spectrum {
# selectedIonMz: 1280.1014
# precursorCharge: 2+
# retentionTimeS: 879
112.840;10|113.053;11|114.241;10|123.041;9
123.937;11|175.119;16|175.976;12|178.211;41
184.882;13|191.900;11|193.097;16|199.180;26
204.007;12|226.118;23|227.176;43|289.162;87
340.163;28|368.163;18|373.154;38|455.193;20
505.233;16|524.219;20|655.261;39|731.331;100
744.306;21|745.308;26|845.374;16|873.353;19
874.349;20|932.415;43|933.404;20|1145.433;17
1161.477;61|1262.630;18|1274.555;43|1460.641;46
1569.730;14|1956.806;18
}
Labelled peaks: 175.119 is y1+, 289.162 is y2+, 505.233 is y4+, 731.331 is y6+, 845.374 is y7+, 1161.477 is y10+, 1274.555 is y11+, 1460.641 is y12+, 227.176 is b2+, 199.180 is a2+, 226.118 is internal-PQ, 340.163 is internal-NPQ, 373.154 is internal-PQM(+15.99), 745.308 is internal-PQM(+15.99)WW
Ranking:
  ILLSNPQM(+15.99)WWLNDSNPETDNR (confident)
Modified residues: oxidation on M8
Elemental formula: C111H167N31O37S
Theoretical neutral mass: 2558.1860 Da
Mass error: +0.9 ppm
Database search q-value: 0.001
Precursor neutral mass: 2558.188 Da
Residues whose order the peaks leave open: L3-W9, N12-S14, P16-E17, T18-D19

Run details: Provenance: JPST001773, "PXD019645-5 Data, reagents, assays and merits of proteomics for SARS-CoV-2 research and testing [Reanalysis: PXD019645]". Proteins were subjected to digestion with trypsin. Instrument of acquisition: Orbitrap Fusion Lumos.